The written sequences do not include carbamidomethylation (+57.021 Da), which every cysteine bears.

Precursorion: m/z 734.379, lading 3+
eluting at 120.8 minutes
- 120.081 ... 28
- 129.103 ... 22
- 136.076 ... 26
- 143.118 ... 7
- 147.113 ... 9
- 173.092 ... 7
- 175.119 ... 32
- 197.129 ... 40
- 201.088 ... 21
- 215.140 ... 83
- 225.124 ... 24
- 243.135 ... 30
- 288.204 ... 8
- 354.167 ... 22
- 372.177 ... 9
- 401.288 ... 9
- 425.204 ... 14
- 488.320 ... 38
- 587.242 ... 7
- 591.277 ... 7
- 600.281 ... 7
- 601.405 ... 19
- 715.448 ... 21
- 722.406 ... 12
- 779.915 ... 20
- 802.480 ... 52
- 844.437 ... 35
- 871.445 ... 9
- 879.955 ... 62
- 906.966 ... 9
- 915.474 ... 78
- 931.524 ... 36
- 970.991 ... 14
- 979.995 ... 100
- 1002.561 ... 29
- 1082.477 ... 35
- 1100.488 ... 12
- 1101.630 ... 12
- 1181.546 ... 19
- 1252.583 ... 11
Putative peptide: ELEAAEDRADVAESNLSLIR
Estimated confidence: 99%
Calculated monoisotopic mass: 2200.0972 Da
Share of listed intensity explained: 87%
Backbone bonds with an ion: 16 of 19
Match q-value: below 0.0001
Neutral mass: 2200.115 Da
Fragment assignments: 173.092 -> internal-EA-CO, 175.119 -> y1, 201.088 -> internal-EA, 215.140 -> a2, 225.124 -> b2-H2O, 243.135 -> b2, 288.204 -> y2, 354.167 -> b3-H2O, 372.177 -> b3, 401.288 -> y3, 425.204 -> b4-H2O, 488.320 -> y4, 591.277 -> b11-H2O(2+), 600.281 -> b11(2+), 601.405 -> y5, 715.448 -> y6, 722.406 -> y13(2+), 779.915 -> y14(2+), 802.480 -> y7, 844.437 -> y15(2+), 871.445 -> y16-NH3(2+), 879.955 -> y16(2+), 906.966 -> y17-NH3(2+), 915.474 -> y17(2+), 931.524 -> y8, 970.991 -> y18-H2O(2+), 979.995 -> y18(2+), 1002.561 -> y9, 1082.477 -> b10-H2O, 1100.488 -> b10, 1101.630 -> y10, 1181.546 -> b11-H2O, 1252.583 -> b12-H2O

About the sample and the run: Species sampled: Bombyx mori. The study characterises the N-glycome and N-glycoproteome of the silkworm Bombyx mori larvae and pupae, including virus-susceptible and virus-resistant strains, and finds glucuronylated and phosphorylcholine-modified glycans. The deposited run is a HILIC-enriched tryptic glycopeptide sample used to identify which proteins carry these glycans. The sample: extract: HILIC glycopeptide enrichment, trypsin in-solution digest. Cleaved with trypsin. MS2 spectra: HCD, acquired on Q Exactive HF.